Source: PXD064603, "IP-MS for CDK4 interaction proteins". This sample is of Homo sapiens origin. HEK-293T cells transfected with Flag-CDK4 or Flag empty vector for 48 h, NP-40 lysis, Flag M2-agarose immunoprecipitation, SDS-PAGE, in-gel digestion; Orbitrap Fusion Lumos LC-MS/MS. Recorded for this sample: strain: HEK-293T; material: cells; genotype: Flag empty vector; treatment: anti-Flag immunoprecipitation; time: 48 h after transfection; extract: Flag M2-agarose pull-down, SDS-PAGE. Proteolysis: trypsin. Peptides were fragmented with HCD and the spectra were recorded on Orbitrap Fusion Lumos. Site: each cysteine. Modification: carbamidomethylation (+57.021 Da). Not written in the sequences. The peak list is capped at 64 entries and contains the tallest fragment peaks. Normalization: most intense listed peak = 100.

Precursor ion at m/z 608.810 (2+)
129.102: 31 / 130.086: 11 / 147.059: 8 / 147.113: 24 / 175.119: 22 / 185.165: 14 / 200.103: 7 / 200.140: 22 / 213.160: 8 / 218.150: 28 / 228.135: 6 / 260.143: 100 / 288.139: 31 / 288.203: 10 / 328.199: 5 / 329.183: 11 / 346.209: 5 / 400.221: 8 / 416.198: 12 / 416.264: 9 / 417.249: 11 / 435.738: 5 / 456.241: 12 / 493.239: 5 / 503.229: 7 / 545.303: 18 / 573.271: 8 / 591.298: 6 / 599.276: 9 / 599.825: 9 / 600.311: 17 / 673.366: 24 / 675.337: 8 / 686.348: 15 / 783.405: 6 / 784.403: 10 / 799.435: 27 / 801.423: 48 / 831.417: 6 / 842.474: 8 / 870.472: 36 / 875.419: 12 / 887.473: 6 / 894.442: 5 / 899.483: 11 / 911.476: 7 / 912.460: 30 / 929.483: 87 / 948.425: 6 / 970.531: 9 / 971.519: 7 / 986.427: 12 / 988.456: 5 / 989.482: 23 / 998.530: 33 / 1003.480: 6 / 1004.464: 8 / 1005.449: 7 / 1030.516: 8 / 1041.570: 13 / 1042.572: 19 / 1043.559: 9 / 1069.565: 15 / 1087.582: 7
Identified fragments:
m/z 147.06: a1
m/z 175.12: y1
m/z 260.14: a2
m/z 288.14: b2
m/z 288.20: y2
m/z 416.20: b3
m/z 416.26: y3
m/z 456.24: y7-H2O^2+
m/z 545.30: y4
m/z 673.37: y5
m/z 783.41: y6-H2O
m/z 784.40: y6-NH3
m/z 801.42: y6
m/z 911.48: y7-H2O
m/z 912.46: y7-NH3
m/z 929.48: y7
m/z 1042.57: y8
Ranking:
- [Carbamyl]-MLQQQEQLR (80%)